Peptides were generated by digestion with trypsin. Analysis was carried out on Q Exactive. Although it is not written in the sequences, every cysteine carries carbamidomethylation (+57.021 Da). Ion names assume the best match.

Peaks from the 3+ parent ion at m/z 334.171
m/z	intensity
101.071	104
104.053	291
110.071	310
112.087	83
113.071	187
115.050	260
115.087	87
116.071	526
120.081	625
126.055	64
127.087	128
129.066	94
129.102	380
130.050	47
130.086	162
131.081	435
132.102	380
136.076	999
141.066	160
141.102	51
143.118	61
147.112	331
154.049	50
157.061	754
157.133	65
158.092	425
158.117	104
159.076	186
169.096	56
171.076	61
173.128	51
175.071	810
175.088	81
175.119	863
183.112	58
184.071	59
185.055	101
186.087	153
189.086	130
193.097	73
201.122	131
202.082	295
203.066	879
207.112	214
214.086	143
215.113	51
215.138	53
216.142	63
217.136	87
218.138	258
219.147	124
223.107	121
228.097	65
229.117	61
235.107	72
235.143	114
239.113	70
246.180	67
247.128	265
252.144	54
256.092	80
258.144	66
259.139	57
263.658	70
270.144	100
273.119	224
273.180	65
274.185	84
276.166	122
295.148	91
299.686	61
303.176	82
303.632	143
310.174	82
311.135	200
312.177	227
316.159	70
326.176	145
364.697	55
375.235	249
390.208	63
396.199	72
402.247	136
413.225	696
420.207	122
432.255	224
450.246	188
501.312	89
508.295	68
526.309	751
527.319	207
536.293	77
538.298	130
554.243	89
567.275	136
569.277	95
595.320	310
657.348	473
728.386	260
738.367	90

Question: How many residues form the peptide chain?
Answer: 9 residues.

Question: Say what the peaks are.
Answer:
* 175.119 = y1 +R
* 312.177 = y2 +H
* 413.225 = y3 +T
* 526.309 = y4 +I
* 263.658 = y4^2
* 657.348 = y5 +M
* 728.386 = y6 +A
* 364.697 = y6^2
* 159.076 = b2 +AS
* 273.119 = b3 +N
* 158.092 = y1-NH3
* 295.148 = y2-NH3
* 396.199 = y3-NH3
* 508.295 = y4-H2O
* 141.066 = b2-H2O
* 256.092 = b3-NH3
* 131.081 = a2
* 104.053 = imm M
* 110.071 = imm H
* 112.087 = imm R-NH3

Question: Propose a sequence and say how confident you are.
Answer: ASNAMITHR (0.99)

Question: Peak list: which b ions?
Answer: b2 and b3.

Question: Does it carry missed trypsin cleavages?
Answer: It has none.